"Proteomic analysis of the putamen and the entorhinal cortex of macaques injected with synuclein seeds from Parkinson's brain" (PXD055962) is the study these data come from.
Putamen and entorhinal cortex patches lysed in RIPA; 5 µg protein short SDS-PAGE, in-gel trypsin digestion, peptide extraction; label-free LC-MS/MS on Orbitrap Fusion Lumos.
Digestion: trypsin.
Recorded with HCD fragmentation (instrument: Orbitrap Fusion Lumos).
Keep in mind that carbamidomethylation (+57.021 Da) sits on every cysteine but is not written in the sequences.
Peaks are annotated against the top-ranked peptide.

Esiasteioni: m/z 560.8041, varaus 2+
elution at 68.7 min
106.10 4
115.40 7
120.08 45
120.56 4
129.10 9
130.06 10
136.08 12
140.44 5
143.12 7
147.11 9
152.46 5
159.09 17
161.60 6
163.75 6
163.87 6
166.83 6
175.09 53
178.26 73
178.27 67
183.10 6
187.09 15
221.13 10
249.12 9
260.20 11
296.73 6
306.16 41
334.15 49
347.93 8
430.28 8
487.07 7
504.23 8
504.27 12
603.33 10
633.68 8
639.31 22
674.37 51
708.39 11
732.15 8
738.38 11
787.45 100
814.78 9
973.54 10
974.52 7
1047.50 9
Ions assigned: 120.08 [imm. F], 129.10 [y1-18], 147.11 [y1], 159.09 [imm. W], 260.20 [y2], 306.16 [a2], 334.15 [b2], 504.27 [y4], 603.33 [y5], 674.37 [y6], 787.45 [y7], 973.54 [y8]
Candidates:
1) FWLAVEDLK	99%
Elemental formula: C55H81N11O14
Calculated monoisotopic mass: 1119.5964 Da
Explained intensity: 46%
Bonds covered: 7 of 8
Protein: Regulator of G protein signaling 7 (RGS7, A0A2I3LQE7)
Position in protein: 362-370
Residues whose order the peaks leave open: E6-D7